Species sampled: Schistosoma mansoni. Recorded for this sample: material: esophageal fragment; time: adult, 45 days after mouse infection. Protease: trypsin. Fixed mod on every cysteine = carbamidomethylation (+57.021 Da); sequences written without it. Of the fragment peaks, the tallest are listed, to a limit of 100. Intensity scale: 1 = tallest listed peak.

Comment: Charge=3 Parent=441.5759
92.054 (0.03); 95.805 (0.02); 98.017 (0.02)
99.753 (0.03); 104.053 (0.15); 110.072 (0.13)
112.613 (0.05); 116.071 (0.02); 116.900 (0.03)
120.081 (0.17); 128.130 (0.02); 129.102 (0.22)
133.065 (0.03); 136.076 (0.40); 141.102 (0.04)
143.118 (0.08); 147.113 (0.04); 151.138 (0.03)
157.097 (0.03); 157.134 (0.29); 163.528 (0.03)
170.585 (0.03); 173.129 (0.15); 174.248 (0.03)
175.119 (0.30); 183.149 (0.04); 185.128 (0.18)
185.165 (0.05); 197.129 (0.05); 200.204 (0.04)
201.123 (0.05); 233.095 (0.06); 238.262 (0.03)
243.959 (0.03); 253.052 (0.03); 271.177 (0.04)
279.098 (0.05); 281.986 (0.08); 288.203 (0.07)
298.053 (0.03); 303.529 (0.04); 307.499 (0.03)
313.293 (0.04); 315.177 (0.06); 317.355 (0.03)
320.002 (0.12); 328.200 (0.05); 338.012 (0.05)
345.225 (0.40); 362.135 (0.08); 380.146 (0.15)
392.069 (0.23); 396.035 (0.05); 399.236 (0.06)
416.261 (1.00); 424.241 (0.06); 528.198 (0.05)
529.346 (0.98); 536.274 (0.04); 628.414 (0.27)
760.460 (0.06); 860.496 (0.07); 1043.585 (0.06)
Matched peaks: 175.119 y1+ +R; 288.203 y2+ +L; 345.225 y3+ +G; 416.261 y4+ +A; 529.346 y5+ +I; 628.414 y6+ +V; 860.496 y8+ +TM; 185.128 b2+ +AL; 271.177 y2-NH3+; 328.200 y3-NH3+; 399.236 y4-NH3+; 157.134 a2+; 233.095 int(TM); 279.098 int(YD); 362.135 int(YDT-H2O); 380.146 int(YDT); 104.053 imm. M; 136.076 imm. Y
Best hit: ALYDTMVIAGLR
Match confidence: very high, 99%
Modifications: none | Calculated mass: 1321.7064 Da | Mass error: -0.4 ppm | Share of listed intensity explained: 64% | Bonds covered: 8 of 11 | Neutral mass: 1321.706 Da